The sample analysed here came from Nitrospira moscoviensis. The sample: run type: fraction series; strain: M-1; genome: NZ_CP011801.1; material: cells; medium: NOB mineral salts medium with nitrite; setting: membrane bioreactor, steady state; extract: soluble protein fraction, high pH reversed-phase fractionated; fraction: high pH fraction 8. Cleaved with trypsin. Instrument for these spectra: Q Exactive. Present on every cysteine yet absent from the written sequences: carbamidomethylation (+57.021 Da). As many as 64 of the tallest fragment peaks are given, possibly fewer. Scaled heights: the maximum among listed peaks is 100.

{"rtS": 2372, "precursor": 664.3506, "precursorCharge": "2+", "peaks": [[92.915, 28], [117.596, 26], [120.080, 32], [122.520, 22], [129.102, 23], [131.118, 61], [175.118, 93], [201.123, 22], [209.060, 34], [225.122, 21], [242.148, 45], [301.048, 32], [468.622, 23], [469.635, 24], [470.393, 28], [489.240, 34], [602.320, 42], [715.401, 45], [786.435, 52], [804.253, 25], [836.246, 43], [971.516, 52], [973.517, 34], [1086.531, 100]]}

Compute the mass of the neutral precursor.
The m/z less the proton mass (1.00728), all multiplied by 2, is 1326.687 Da.

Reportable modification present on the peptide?
No reportable modification.

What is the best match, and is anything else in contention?
#1 IQDGQALLGQER	99%

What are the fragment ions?
175.118 → y1
225.122 → b2-NH3
242.148 → b2
489.240 → y4
602.320 → y5
715.401 → y6
786.435 → y7
971.516 → y9
1086.531 → y10

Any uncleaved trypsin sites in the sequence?
None.

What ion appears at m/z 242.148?
Identity of m/z 242.148: b2 - the first 2 residues (IQ), charge 1+.

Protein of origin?
YhdP central domain-containing protein (NITMOv2_3250, A0A0K2GFA7), residues 380 to 391.

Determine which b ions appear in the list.
b2.